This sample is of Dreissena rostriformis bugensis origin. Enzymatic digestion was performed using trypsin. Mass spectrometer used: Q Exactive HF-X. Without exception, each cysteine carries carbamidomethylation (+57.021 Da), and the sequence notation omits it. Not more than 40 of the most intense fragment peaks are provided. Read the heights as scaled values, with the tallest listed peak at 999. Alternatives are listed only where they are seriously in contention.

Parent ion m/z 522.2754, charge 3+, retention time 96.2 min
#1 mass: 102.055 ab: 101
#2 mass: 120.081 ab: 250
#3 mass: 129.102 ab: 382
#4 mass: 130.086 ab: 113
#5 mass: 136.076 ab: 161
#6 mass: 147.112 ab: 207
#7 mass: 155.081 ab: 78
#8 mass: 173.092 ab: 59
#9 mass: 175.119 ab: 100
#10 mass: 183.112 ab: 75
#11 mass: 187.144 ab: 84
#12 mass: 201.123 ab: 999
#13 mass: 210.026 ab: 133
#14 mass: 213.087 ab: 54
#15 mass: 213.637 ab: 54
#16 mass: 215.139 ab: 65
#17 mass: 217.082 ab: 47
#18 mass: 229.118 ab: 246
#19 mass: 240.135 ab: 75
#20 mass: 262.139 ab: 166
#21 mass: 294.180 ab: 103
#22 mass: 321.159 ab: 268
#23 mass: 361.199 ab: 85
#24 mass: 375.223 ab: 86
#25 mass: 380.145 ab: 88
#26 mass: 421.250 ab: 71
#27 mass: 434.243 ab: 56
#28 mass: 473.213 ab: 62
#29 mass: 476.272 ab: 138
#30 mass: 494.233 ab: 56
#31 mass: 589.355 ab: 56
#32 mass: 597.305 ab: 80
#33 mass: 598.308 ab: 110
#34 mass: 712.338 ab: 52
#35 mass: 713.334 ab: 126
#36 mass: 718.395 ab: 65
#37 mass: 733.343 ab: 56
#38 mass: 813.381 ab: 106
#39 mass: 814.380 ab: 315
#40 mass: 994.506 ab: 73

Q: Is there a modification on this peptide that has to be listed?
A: Nope.

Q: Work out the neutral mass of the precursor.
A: 1563.804 Da = 3 × (m/z − 1.00728).

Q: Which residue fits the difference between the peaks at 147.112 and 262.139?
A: The gap equals 115.027 and corresponds to aspartate (D), which has a residue mass of 115.027.

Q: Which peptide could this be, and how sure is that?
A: {"EALEKFEELTLDK": "99%"}

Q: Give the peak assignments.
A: 102.055 is a1, 120.081 is imm F, 129.102 is y1-18, 130.086 is y1-17, 147.112 is y1, 173.092 is a2, 262.139 is y2, 375.223 is y3, 476.272 is y4, 589.355 is y5, 718.395 is y6, 994.506 is y8